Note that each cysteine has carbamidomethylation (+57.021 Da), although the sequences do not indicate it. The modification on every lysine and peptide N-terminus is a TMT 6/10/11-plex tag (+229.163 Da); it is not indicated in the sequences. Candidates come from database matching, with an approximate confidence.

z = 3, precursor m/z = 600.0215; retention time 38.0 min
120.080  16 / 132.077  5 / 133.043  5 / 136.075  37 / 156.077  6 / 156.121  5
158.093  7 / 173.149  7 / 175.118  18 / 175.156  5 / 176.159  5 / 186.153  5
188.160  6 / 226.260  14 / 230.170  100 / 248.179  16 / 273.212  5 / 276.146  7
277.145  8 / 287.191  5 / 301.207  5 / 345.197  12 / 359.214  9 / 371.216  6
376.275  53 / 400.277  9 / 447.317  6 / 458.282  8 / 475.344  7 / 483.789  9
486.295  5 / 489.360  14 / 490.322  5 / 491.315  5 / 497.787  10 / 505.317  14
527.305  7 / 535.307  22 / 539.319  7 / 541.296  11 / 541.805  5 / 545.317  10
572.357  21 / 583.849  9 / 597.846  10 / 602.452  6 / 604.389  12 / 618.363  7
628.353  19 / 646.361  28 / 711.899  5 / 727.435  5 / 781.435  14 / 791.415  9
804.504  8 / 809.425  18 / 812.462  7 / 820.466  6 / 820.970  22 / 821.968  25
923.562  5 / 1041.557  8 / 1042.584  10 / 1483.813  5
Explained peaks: 376.275: y1 +K | 505.317: y2 +E | 604.389: y3 +V | 804.504: y5 +SL | 727.435: y8^2 +KYE | 345.197: b1 +D | 497.787: b4^2 +KYE | 541.296: b5^2 +S | 597.846: b6^2 +L | 711.899: b8^2 +VE | 136.075: Y immonium | 230.170: intact tag
Peptide: DKYESLVEK [near certain]
PTMs: only the fixed ones | Calculated monoisotopic mass: 1797.0493 Da | Backbone bonds with an ion: 6 of 8 | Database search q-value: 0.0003 | Measured neutral mass: 1797.043 Da

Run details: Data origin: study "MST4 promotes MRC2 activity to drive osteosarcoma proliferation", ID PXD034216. Sampled organism(s): Homo sapiens. Conditions of this sample: strain: SaOS-2; material: osteosarcoma cells; tmt mix: MST4 overexpression and empty vector control, three replicates each. The proteins were cleaved with trypsin. Spectra from Orbitrap Fusion, fragmentation method HCD.